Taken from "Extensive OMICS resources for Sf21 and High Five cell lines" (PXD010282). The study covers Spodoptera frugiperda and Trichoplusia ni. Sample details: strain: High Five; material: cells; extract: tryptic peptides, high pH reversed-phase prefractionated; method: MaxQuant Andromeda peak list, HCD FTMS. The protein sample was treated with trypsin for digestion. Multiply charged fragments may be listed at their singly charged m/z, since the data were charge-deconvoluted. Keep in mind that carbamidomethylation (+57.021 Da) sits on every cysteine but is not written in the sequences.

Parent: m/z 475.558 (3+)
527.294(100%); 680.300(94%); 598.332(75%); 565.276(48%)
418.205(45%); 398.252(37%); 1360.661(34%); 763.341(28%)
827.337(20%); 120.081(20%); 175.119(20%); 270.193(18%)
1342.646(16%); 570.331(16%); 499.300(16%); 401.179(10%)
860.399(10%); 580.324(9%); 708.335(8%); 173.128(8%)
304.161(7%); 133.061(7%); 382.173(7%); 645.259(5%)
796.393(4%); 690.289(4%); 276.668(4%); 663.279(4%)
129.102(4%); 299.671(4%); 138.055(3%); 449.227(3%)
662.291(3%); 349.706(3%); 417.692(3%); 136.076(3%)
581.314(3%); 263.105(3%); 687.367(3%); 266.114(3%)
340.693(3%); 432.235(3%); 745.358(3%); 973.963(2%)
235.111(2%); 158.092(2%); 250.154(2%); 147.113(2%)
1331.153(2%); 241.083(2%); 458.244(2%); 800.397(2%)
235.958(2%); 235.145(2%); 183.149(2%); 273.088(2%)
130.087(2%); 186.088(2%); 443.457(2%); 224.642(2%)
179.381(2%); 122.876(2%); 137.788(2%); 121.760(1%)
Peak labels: y1 175.12; y2 304.16; y3 418.21; y4 565.28; y5 680.30; y6 827.34; b2 270.19; b3 398.25; b4 527.29; b5 598.33; b5 2+ 299.67; b6 745.36; b7 860.40; y1-NH3 158.09; y3-NH3 401.18; y5-H2O 662.29; y5-NH3 663.28; y6-CH4SO 763.34; b5-H2O 580.32; b5-NH3 581.31; b7-CH4SO 796.39; a4 499.30; DF internal 263.11; immonium F 120.08
Assignment: RLQEAM(ox)DFNER (0.99)
Formula: C58H93N19O21S
Theoretical neutral mass: 1423.6514 Da
Bonds covered: 9 of 10
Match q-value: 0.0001
Observed mass: 1423.652 Da